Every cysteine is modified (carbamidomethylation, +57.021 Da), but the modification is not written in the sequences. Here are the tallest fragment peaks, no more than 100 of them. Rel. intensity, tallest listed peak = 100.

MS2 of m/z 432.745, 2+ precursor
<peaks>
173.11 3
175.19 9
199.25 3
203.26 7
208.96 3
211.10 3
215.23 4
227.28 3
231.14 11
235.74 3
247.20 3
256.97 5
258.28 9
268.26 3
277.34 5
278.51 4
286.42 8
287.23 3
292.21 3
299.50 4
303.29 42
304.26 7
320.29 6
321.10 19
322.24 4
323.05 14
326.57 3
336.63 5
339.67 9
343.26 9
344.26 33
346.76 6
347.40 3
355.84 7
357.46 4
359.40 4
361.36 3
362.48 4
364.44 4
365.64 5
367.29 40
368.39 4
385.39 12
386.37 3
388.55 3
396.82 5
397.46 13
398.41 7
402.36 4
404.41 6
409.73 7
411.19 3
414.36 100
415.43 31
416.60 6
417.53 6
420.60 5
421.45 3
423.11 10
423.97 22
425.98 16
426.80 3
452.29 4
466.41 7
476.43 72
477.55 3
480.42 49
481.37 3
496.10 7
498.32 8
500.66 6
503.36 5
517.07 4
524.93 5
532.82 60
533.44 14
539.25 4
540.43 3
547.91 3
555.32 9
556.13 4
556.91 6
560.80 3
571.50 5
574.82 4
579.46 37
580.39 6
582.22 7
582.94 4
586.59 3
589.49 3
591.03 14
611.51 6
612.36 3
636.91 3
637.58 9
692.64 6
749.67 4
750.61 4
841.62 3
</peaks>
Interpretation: N(+0.98)GLVLGYK (0.98)
Elemental formula: C40H65N9O12; Theoretical neutral mass: 863.4753 Da; Cleavages seen: 5 of 7; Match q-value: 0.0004; Protein match: Protein sidekick-2 (Sdk2, Q6V4S5); Observed mass: 863.475 Da; Order not shown by the fragments: N1-G2, Y7-K8
Assignments: b2 at 173.11, a3 at 258.28, b3-H2O at 268.26, y2-H2O at 292.21, y3 at 367.29, y3 13C at 368.39, b4 at 385.39, b4 13C at 386.37, precursor-H2O++ at 423.97, y4 at 480.42, b5 at 498.32, b6 at 555.32, b6 13C at 556.13, y5 at 579.46, y5 13C at 580.39

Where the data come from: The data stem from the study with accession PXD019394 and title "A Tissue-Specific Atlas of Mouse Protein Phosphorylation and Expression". The material is from Mus musculus. The sample: run type: fraction series; material: brain; extract: whole proteome, in-gel tryptic digest; fraction: 2. The digest was prepared with trypsin. Fragment spectra were generated by CID and measured on LTQ Orbitrap. Fragment masses are of low resolution, good to about 0.5 m/z.